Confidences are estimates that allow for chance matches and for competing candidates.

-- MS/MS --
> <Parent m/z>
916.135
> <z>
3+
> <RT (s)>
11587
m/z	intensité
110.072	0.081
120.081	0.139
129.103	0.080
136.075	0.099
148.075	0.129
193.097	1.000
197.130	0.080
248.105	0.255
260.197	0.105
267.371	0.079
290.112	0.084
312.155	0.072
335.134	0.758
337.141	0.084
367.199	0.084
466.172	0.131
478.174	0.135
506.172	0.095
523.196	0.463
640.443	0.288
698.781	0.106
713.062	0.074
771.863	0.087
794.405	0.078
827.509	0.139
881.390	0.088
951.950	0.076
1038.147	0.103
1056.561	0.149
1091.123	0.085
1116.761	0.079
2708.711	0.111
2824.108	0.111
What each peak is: {"260.197": "y2+", "640.443": "y6+", "335.134": "b2+", "466.172": "b3+", "523.196": "b4+", "129.103": "y1-H2O+", "506.172": "b4-NH3+", "193.097": "a1+", "312.155": "int. PVD", "110.072": "immonium H", "120.081": "immonium F", "136.075": "immonium Y"}
Ranking:
#1 (+57.02)-YNMGLPVDFDQYNELHLPAVILK: 40%

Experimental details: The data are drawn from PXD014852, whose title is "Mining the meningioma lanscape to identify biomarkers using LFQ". The analysed material came from Homo sapiens. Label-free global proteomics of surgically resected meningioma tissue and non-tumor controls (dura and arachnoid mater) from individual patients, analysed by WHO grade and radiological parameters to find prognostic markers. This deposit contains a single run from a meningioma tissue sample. Cleaved with trypsin. Acquisition details: instrument Q Exactive, fragmentation HCD.